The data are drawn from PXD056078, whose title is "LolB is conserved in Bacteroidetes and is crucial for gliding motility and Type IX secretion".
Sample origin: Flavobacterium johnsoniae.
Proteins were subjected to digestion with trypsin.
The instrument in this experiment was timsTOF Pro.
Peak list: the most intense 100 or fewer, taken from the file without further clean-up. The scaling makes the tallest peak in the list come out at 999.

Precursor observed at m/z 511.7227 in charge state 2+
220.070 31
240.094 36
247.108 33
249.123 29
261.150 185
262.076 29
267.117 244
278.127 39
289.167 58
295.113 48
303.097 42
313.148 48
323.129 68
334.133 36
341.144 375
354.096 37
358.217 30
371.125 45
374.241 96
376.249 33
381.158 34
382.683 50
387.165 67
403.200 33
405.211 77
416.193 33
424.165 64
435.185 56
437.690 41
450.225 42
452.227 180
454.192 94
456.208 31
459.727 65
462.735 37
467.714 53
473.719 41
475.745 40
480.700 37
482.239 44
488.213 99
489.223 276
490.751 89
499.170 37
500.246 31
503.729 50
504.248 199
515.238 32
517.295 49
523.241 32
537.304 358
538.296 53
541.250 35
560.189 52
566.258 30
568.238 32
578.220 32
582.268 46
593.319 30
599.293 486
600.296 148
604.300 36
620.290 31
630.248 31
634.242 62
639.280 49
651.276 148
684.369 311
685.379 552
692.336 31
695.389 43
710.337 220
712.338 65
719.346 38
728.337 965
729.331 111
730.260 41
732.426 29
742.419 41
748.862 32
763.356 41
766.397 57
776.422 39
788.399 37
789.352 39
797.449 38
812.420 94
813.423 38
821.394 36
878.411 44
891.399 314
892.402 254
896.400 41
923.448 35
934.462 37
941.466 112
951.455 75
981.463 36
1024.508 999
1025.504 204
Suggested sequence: MYEFYNR
Assignment confidence: 0.98
Formula: C47H63N11O13S
Error: -1.9 ppm
Bonds covered: 5 of 6
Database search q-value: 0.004
Protein: SusC-like TonB-dependent receptor (Fjoh_4814, A5FAF5)
Residues: 489-495
Organism: Flavobacterium johnsoniae
Termini: one end was not made by the enzyme
Order taken from the database: N6-R7
Annotation:
a2: 267.117
y2: 289.167
b2: 295.113
y6-NH3²⁺: 437.690
y3: 452.227
y4-NH3: 582.268
y4: 599.293
y4 isotope: 600.296
y5-H2O: 710.337
y5: 728.337
y6: 891.399
y6 isotope: 892.402